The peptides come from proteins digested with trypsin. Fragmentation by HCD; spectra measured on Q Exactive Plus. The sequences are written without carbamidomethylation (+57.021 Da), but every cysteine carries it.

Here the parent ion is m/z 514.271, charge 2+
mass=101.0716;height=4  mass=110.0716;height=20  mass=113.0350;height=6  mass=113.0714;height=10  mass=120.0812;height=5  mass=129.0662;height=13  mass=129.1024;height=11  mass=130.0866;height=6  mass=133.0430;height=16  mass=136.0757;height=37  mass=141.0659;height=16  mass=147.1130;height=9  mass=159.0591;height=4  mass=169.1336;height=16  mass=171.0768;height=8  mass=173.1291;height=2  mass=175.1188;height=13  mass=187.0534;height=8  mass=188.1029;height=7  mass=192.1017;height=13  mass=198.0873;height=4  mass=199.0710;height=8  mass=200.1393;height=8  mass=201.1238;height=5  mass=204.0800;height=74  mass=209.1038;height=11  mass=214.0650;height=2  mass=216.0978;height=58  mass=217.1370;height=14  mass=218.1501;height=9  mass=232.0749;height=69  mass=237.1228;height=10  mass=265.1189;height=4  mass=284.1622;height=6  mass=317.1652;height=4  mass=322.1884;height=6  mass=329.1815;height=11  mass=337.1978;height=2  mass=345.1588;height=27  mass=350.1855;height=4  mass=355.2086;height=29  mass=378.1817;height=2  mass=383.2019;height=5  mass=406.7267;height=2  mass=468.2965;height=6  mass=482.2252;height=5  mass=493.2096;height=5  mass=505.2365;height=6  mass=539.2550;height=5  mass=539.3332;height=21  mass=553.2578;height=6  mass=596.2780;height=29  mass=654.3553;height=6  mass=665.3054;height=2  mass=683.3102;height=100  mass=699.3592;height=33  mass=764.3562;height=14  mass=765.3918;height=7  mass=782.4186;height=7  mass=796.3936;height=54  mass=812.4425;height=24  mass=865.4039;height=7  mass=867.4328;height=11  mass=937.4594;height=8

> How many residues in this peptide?
Peptide length = 9 residues.

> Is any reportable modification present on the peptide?
No.

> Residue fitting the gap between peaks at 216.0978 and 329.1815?
The separation is 113.0837, consistent with leucine or isoleucine (L/I) at residue mass 113.0841.

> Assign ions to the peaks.
- 147.1130: y1
- 218.1501: y2
- 355.2086: y3
- 468.2965: y4
- 539.3332: y5
- 699.3592: y6
- 350.1855: y6^2+
- 812.4425: y7
- 406.7267: y7^2+
- 216.0978: b2
- 329.1815: b3
- 129.1024: y1-H2O
- 130.0866: y1-NH3
- 200.1393: y2-H2O
- 201.1238: y2-NH3
- 337.1978: y3-H2O
- 198.0873: b2-H2O
- 199.0710: b2-NH3
- 188.1029: a2
- 322.1884: int AIH
- 345.1588: int LCA
- 110.0716: imm H
- 133.0430: imm C(cam)

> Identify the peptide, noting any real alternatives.
1) TNLCAIHAK - 99%

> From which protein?
Histone H3.3 (H3-3A, P84243), residues 108 to 116; number of other genes with the same peptide: 4.

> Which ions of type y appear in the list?
y1, y2, y3, y4, y5, y6 and y7.

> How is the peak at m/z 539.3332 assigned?
That peak, m/z 539.3332, is y5: the last 5 residues (AIHAK), charge 1+.